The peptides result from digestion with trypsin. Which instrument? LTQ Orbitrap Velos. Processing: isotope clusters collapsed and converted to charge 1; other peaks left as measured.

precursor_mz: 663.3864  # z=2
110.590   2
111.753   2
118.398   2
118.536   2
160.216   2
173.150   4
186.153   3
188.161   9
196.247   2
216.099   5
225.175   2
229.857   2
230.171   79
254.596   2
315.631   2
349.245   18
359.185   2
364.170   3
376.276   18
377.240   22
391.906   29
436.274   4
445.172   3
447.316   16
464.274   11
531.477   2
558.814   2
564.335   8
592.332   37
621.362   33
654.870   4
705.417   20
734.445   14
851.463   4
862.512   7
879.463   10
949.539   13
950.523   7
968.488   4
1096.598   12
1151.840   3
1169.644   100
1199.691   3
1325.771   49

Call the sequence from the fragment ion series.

At charge 2+, a precursor m/z of 663.3864 gives a neutral mass of 1324.758 Da.

y series | from C-terminus | start H2O + H+ (19.018):
y1 376.276: +357.258 = K(+229.16)
y2 447.316: +71.040 = A
y3 621.362: +174.046 = C(+71.04)
y4 734.445: +113.083 = L/I
y5 862.512: +128.067 = Q
y6 949.539: +87.027 = S
What remains between the final y ion and the whole peptide (MH+)? 376.23 = F with the terminal +229.16

b series, reading in from the N-terminus, initial value a proton (1.007):
b1 377.240: +376.233 = F with the terminal +229.16
b2 464.274: +87.034 = S
b3 592.332: +128.058 = Q
b4 705.417: +113.085 = L/I
b5 879.463: +174.046 = C(+71.04)
What is left from the last b ion to MH+ less water: 428.29 = maybe A + K(+229.16); order not shown

The spectrum is assigned to [TMT6plex]-FSQIC[Propionamide]AK[TMT6plex], calculated mass 1324.758 Da. Caveat: nothing in these steps tells L from I.

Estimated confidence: almost certain, 99%
Peaks accounted for:
m/z 216.10: internal-SQ
m/z 230.17: cleaved tag
m/z 349.25: a1
m/z 376.28: y1
m/z 377.24: b1
m/z 436.27: a2
m/z 447.32: y2
m/z 464.27: b2
m/z 564.34: a3
m/z 592.33: b3
m/z 621.36: y3
m/z 654.87: precursor-NH3++
m/z 705.42: b4
m/z 734.45: y4
m/z 851.46: a5
m/z 862.51: y5
m/z 879.46: b5
m/z 949.54: y6
m/z 1325.77: precursor